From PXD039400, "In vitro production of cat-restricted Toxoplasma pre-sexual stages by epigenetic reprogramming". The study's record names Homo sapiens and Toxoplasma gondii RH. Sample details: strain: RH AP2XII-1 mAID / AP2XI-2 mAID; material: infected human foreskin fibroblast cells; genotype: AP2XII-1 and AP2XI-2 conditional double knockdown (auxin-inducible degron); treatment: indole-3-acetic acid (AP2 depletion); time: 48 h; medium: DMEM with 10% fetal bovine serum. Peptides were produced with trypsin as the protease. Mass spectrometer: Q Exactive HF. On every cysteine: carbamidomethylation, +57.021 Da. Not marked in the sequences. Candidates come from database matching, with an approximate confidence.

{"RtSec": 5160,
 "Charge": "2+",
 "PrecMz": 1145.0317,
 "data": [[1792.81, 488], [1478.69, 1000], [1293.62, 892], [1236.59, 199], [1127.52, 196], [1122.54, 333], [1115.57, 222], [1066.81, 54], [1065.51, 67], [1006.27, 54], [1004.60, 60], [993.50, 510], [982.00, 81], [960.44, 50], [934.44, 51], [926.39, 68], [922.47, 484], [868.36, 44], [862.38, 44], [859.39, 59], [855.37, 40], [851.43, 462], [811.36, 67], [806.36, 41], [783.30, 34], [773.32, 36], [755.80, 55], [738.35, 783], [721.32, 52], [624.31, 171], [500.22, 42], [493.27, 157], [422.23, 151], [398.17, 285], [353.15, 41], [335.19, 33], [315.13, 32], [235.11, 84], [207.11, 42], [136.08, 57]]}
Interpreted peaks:
m/z 335.19: y3
m/z 422.23: y4
m/z 493.27: y5
m/z 624.31: y6
m/z 738.35: y7
m/z 851.43: y8
m/z 922.47: y9
m/z 993.50: y10
m/z 1122.54: y11
m/z 1236.59: y12
m/z 1293.62: y13
m/z 1478.69: y15
m/z 1792.81: y18
m/z 235.11: b2
m/z 398.17: b3
m/z 811.36: b7
m/z 721.32: y7-NH3
m/z 859.39: y17-H2O²⁺
m/z 207.11: a2
m/z 315.13: int(GQE)
m/z 136.08: immonium Y
Proposed peptide: SFYVGQEGQGNEAAINMASTSK, 99%
PTMs: none; Formula: C96H149N27O36S; Precursor mass error: +4.8 ppm; Explained intensity: 83%; Cleavages seen: 15 of 21; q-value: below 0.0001; Residues whose order the peaks leave open: S1-F2, G5-E7, G8-Q9, T20-K22